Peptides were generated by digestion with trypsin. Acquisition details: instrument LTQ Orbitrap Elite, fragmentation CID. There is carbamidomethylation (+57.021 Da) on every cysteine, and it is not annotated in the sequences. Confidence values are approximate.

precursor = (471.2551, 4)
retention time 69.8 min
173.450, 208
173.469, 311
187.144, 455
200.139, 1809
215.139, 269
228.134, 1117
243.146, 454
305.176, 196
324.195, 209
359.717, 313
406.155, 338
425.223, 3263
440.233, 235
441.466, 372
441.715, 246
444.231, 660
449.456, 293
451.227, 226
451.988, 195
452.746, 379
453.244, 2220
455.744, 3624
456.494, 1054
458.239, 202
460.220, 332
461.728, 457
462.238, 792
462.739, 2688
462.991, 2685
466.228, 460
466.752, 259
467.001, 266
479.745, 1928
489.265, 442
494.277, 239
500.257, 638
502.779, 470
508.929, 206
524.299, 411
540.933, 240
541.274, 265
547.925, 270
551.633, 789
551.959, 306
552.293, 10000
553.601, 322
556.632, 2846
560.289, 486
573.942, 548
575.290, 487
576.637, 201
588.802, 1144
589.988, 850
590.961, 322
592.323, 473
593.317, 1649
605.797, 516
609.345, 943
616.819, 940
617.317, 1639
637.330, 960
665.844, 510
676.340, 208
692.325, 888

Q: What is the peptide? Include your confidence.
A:
  NIRPAGPGDVGGLKPYDR (0.99)

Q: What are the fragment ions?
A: 200.139 = a2+ | 228.134 = b2+ | 305.176 = b6++ | 425.223 = y12+++ | 444.231 = y13+++ | 453.244 = y8++ | 466.752 = parent-H2O++++ | 467.001 = parent-NH3++++ | 489.265 = b10++ | 500.257 = y15+++ | 502.779 = y9++ | 552.293 = y16+++ | 560.289 = y10++ | 588.802 = y11++ | 589.988 = y17+++ | 592.323 = b6-NH3+ | 609.345 = b6+ | 637.330 = y12++ | 665.844 = y13++

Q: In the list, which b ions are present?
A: b2, b6 and b10.

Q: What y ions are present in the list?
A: y8, y9, y10, y11, y12, y13, y15, y16 and y17.